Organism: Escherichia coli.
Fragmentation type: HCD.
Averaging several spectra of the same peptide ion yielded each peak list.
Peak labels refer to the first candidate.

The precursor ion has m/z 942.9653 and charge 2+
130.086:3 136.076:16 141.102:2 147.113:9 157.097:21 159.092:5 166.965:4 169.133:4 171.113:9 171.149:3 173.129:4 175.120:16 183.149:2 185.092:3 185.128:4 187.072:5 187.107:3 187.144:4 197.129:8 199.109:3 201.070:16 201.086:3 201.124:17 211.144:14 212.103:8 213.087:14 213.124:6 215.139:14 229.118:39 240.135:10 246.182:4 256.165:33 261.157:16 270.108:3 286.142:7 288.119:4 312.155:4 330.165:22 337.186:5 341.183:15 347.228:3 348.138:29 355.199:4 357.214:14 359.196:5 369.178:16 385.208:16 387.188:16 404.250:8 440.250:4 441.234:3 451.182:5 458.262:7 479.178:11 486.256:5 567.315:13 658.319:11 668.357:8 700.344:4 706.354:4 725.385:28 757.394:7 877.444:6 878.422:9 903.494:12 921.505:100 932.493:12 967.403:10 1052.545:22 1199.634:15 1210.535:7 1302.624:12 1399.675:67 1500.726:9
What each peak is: 130.086 y1-NH3, 136.076 immonium Y, 147.113 y1, 171.149 a2, 246.182 y2, 312.155 internal VET-H2O, 330.165 internal VET, 347.228 y3, 355.199 internal PVGT, 404.250 y4, 567.315 y5, 668.357 y6, 725.385 y7, 903.494 y9-H2O, 921.505 y9, 1052.545 y10, 1199.634 y11
Rank 1: VVETPC(+57.02)FMPVGTYGTVK
Estimated probability: 95%
Lower-ranked matches: none
Modified residues: carbamidomethylation on C6; Matched intensity: 31%; Cleavages seen: 10 of 16; Source protein: Queuine tRNA-ribosyltransferase (tgt, P0A847); Organism: Escherichia coli